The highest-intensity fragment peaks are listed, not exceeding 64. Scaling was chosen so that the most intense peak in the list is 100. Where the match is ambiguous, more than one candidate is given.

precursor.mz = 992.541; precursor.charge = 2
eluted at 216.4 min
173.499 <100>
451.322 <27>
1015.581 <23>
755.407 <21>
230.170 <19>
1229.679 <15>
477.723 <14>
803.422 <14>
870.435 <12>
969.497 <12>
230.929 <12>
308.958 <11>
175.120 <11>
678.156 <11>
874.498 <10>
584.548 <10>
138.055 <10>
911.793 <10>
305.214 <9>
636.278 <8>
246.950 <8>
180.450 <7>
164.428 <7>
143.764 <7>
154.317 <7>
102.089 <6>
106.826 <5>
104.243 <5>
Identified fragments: 451.32 (y1), 755.41 (y4), 870.44 (y5), 969.50 (y6), 803.42 (b4), 1015.58 (b6), 1229.68 (b8), 305.21 (cleaved tag)
Putative peptide: (+304.21)-FTYSVLVDGC(+57.02)SK(+304.21)
Est. probability: 90%
Modifications: a TMTpro tag on the N-terminus, carbamidomethylation on C10 and a TMTpro tag on K12; Chemical formula: C77[13C]14H144N16[15N]4O26S; Matched intensity: 32%; Bond coverage: 5 of 11; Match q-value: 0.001; Neutral mass: 1983.067 Da; Residues the ladder does not order: F1-S4, V5-L6, G9-S11

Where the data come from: The origin of the sample is Mus musculus. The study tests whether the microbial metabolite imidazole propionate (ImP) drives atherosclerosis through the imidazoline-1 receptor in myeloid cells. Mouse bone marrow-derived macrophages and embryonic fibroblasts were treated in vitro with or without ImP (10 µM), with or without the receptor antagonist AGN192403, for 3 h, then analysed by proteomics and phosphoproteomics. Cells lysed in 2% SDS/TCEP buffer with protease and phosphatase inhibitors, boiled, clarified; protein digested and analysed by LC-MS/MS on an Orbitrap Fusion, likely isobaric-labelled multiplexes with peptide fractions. The peptides result from digestion with trypsin. Fragmentation was carried out by HCD, with Orbitrap Fusion as the instrument.